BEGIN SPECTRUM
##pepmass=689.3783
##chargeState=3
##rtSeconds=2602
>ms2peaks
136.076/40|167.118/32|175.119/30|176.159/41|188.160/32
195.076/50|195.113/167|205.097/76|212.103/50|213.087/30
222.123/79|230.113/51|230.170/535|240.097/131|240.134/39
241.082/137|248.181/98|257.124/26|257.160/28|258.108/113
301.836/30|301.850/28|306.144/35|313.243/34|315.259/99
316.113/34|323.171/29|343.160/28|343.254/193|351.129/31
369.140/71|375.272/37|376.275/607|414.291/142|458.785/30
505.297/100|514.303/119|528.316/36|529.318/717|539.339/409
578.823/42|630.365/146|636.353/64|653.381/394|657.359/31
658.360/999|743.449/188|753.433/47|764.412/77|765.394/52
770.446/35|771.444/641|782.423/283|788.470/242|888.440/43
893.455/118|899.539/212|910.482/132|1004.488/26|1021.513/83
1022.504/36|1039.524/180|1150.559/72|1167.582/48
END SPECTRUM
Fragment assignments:
y1 +K(+229.16)	376.275
y2 +Y	539.339
y3 +N	653.381
y4 +E	782.423
y5 +Q	910.482
y6 +E	1039.524
y7 +Q	1167.582
b6	899.539
b7++ +Q	514.303
b8++ +E	578.823
y3-NH3	636.353
y4-H2O	764.412
y4-NH3	765.394
y5-NH3	893.455
y6-H2O	1021.513
y6-NH3	1022.504
y7-NH3	1150.559
b2-H2O	167.118
b7-H2O++	505.297
int. ADE	316.113
imm. Y	136.076
cleaved tag	230.170
Leading candidate: LADELK(+229.16)QEQENYK(+229.16)
Certainty: 99%
Mods: a TMT 6/10/11-plex tag on K6 and a TMT 6/10/11-plex tag on K13
Chemical formula: C85[13C]8H150N20[15N]2O30
Share of listed intensity explained: 42%
Source protein: Paramyosin (A0A286QYA2)
Protein positions: 688-700
Neutral mass: 2065.113 Da
Residues the ladder does not order: L1-K6

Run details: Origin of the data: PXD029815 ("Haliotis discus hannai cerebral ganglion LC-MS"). The origin of the sample is Haliotis discus hannai. Experimental condition: run type: fraction series; material: cerebral ganglion; time of day: 00:00 (group D) and 12:00 (group L) mixed in TMT set. For digestion, trypsin was used. Setup: LTQ FT, HCD.